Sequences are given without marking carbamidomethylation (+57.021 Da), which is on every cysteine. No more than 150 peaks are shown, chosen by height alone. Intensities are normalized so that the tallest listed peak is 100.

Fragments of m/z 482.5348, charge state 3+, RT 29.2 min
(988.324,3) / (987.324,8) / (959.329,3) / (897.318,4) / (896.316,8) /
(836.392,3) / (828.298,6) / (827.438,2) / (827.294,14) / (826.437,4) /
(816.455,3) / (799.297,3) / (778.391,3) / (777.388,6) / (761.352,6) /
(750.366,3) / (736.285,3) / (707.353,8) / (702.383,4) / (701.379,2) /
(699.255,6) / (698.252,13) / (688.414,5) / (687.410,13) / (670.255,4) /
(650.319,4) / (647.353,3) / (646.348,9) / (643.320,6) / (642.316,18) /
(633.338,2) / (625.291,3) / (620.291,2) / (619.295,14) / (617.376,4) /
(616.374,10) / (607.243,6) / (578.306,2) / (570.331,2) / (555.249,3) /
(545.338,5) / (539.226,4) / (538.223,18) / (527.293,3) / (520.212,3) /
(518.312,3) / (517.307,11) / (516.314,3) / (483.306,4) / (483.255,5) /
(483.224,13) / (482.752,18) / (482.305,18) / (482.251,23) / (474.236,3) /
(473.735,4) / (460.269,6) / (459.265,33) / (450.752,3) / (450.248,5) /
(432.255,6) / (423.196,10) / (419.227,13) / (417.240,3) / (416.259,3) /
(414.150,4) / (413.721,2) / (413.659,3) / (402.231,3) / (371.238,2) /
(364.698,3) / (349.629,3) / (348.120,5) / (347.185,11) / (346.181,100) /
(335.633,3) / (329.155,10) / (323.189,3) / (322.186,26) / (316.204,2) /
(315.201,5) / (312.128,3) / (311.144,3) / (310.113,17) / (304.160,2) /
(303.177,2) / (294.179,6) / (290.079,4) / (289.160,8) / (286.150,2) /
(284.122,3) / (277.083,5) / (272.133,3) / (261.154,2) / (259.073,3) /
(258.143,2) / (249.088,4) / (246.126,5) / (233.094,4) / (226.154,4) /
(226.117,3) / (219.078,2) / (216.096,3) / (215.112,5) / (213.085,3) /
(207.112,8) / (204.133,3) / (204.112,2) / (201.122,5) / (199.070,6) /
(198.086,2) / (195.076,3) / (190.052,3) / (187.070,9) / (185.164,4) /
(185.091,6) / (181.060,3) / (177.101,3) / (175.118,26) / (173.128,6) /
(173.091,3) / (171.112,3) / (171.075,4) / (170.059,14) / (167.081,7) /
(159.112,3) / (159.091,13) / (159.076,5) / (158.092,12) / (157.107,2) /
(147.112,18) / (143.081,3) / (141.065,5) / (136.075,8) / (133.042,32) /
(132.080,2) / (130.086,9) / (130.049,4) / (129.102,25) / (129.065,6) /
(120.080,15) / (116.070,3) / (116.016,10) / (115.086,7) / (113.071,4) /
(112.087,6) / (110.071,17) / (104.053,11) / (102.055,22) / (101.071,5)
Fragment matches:
| m/z | ion |
|---|---|
| 175.118 | y1 |
| 289.160 | y3 |
| 346.181 | y4 |
| 459.265 | y5 |
| 619.295 | y6 |
| 310.113 | b3 |
| 423.196 | b4 |
| 538.223 | b5 |
| 698.252 | b6 |
| 349.629 | b6(2+) |
| 827.294 | b7 |
| 414.150 | b7(2+) |
| 987.324 | b8 |
| 157.107 | y1-H2O |
| 158.092 | y1-NH3 |
| 215.112 | y2-NH3 |
| 272.133 | y3-NH3 |
| 329.155 | y4-NH3 |
| 520.212 | b5-H2O |
| 670.255 | a6 |
| 799.297 | a7 |
| 959.329 | a8 |
| 102.055 | imm(E) |
| 110.071 | imm(H) |
| 112.087 | imm(R-NH3) |
| 133.042 | imm(C(cam)) |
| 347.185 | y4 13C |
| 460.269 | y5 13C |
| 539.226 | b5 13C |
| 699.255 | b6 13C |
| 828.298 | b7 13C |
| 988.324 | b8 13C |
Candidates, best first:
#1 DGHLDCECIGGGR, probability 0.99
Modifications: only the fixed ones; Calculated mass: 1444.5823 Da; Cleavages seen: 9 of 12; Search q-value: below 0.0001; Organism: Sparus aurata; Neutral mass: 1444.583 Da; Residues whose order the peaks leave open: D1-H3
Apparently also in the isolation window: M(ox)EAALSAVR (2+), giving b2 277.083, b3 348.120, y4 432.255, y5 545.338, y6 616.374, y7 687.410, y8 816.455

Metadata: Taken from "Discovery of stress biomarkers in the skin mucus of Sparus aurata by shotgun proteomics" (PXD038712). Biological source: Sparus aurata. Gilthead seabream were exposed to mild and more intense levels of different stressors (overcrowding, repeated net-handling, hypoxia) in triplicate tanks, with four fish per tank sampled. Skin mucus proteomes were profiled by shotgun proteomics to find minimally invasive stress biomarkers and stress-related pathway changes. Recorded for this sample: material: skin mucus; treatment: hypoxia. Protease: trypsin. Measurements were performed with Q Exactive as the instrument.